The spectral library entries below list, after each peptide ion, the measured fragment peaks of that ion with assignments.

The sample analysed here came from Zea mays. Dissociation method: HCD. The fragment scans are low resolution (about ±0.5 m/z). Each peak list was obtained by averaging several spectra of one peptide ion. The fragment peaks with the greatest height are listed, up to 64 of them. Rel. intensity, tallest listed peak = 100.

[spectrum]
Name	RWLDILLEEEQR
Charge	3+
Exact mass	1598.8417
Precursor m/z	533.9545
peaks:
• 129.09[4]
• 130.07[4]
• 158.06[3]
• 175.14[13] <y1>
• 187.11[4]
• 199.13[6]
• 215.17[10]
• 227.15[4]
• 231.16[3]
• 240.18[3]
• 241.12[6]
• 243.12[7]
• 258.15[3]
• 268.25[3]
• 269.17[3]
• 286.14[9] <b4++ or y2-NH3>
• 298.36[3]
• 303.16[25] <y2>
• 304.15[3]
• 369.09[3]
• 398.26[3]
• 414.21[4] <y3-H2O>
• 415.25[4]
• 432.26[21] <y3>
• 433.30[5] <y3 13C>
• 456.34[3] <b3>
• 473.32[3]
• 499.38[5]
• 543.29[6]
• 544.28[4]
• 554.27[7] <b4-NH3>
• 555.38[3] <b4-NH3 13C>
• 561.32[44] <y4>
• 562.29[10] <y4 13C>
• 571.36[100] <b4>
• 572.34[30] <b4 13C>
• 573.35[4]
• 656.43[4]
• 666.56[3]
• 667.67[3]
• 672.30[15] <y5-H2O>
• 673.30[7]
• 683.53[5]
• 684.44[86] <b5>
• 685.43[31] <b5 13C>
• 686.41[4]
• 690.33[69] <y5>
• 691.36[24] <y5 13C>
• 692.29[3]
• 767.48[4]
• 769.49[22] <a6>
• 770.52[8]
• 786.49[3]
• 797.55[71] <b6>
• 798.55[29] <b6 13C>
• 799.54[5]
• 803.44[63] <y6>
• 804.46[23] <y6 13C>
• 882.65[6]
• 883.65[3]
• 910.60[10] <b7>
• 911.63[6] <b7 13C>
• 916.48[6] <y7>
• 917.54[3] <y7 13C>
Assignment confidence: very strong

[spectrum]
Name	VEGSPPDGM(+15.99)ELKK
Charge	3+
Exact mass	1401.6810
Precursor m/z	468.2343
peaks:
• 129.38[36]
• 130.13[12] <y1-NH3>
• 141.24[12]
• 145.08[6]
• 147.17[19] <y1>
• 156.13[5]
• 157.10[11]
• 158.09[27]
• 159.14[20]
• 169.15[6]
• 175.09[7]
• 183.13[7]
• 185.17[10]
• 186.21[19]
• 187.11[11]
• 201.12[43] <a2>
• 204.18[18]
• 224.15[6]
• 229.18[22] <b2>
• 243.26[6]
• 275.33[6]
• 279.32[9]
• 299.18[9]
• 300.29[7]
• 310.17[7]
• 319.21[14]
• 388.38[5] <y3>
• 416.21[5]
• 435.40[8]
• 450.36[8]
• 474.91[6]
• 483.91[45]
• 504.43[5]
• 507.06[31] <y9-H2O++>
• 508.22[7]
• 515.97[100] <y9++>
• 546.37[5]
• 562.43[5]
• 579.41[8]
• 618.38[12]
• 619.37[12]
• 636.37[22]
• 637.35[13]
• 643.47[11] <y12-H2O++>
• 657.49[8]
• 659.48[6]
• 692.39[6]
• 721.49[12] <y6>
• 748.41[10]
• 749.41[24]
• 750.40[14]
• 756.42[6]
• 763.49[8]
• 772.55[7]
• 820.50[11]
• 821.49[8]
• 836.49[8] <y7>
• 869.57[21]
• 870.53[8]
• 884.52[10]
• 933.57[39] <y8>
• 934.56[10] <y8 13C>
• 966.61[6]
• 1030.61[8] <y9>
Assignment confidence: very strong

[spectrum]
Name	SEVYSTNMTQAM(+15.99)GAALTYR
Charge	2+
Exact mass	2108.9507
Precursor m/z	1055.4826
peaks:
• 189.13[22] <a2>
• 197.20[15]
• 217.10[100] <b2>
• 240.14[15]
• 303.12[10]
• 316.19[82] <b3>
• 368.24[19]
• 439.28[64] <y3>
• 552.45[44] <y4>
• 624.49[12]
• 694.51[17] <y6>
• 752.47[25]
• 834.56[37]
• 877.56[20]
• 898.59[36] <y8>
• 899.54[15] <y8 13C>
• 905.59[64]
• 906.58[18]
• 969.60[61] <y9>
• 1033.71[31]
• 1094.73[42]
• 1097.65[61] <y10>
• 1098.60[18] <y10 13C>
• 1134.63[70]
• 1135.71[34]
• 1198.63[81] <y11>
• 1199.64[32] <y11 13C>
• 1265.80[38]
• 1298.65[13]
• 1329.75[48] <y12>
• 1330.75[20] <y12 13C>
• 1362.77[14]
• 1379.72[42]
• 1380.83[19]
• 1443.77[52] <y13>
• 1444.80[18] <y13 13C>
• 1480.87[22]
• 1481.91[14]
• 1544.82[18] <y14>
• 1567.87[23]
• 1631.87[33] <y15>
• 1632.86[14] <y15 13C>
Assignment confidence: very strong